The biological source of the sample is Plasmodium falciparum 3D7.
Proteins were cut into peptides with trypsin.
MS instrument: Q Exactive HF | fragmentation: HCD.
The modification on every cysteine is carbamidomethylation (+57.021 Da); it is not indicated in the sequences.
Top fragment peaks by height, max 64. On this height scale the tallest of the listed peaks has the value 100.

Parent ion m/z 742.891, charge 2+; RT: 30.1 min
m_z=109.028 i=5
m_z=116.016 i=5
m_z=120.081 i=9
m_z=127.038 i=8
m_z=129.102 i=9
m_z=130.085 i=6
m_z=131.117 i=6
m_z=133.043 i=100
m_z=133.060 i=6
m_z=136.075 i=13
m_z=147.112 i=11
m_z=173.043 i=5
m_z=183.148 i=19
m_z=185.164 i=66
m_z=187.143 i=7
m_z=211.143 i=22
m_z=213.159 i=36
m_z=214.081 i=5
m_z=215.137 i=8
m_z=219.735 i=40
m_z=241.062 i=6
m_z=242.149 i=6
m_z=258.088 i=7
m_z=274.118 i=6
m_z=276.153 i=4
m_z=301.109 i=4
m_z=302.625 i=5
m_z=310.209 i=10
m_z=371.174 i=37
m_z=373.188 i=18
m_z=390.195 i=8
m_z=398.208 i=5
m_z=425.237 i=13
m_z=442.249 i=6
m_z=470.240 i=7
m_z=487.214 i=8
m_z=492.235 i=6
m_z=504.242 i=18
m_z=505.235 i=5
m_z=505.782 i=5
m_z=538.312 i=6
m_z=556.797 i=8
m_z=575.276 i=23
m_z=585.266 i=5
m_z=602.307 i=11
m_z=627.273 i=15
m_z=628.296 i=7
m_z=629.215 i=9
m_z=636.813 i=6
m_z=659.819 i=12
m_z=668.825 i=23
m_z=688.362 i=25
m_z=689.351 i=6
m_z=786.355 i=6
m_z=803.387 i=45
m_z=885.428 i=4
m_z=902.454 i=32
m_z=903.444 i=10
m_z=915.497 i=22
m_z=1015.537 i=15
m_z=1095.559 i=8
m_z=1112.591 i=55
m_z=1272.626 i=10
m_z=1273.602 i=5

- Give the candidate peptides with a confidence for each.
  VICPLVDLANNEK
Reliability: 99%

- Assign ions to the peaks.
  147.112  y1
276.153  y2
390.195  y3
504.242  y4
575.276  y5
688.362  y6
803.387  y7
902.454  y8
1015.537  y9
1112.591  y10
556.797  y10(2+)
1272.626  y11
636.813  y11(2+)
213.159  b2
373.188  b3
470.240  b4
129.102  y1-18
130.085  y1-17
487.214  y4-17
786.355  y7-17
885.428  y8-17
1095.559  y10-17
628.296  y11-17(2+)
185.164  a2
442.249  a4
183.148  internal-PL-28
211.143  internal-PL
258.088  internal-CP
274.118  internal-IC
310.209  internal-PLV
371.174  internal-ICP
425.237  internal-PLVD
133.043  imm. C(cam)

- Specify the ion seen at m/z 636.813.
  For m/z 636.813, the assignment is y11(2+): the last 11 residues (CPLVDLANNEK), charge 2+.

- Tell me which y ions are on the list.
  y1, y2, y3, y4, y5, y6, y7, y8, y9, y10 and y11.

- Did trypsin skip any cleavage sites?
  No missed sites.

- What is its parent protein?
  Aquaglyceroporin (AQP, Q8II36), residues 241 to 253.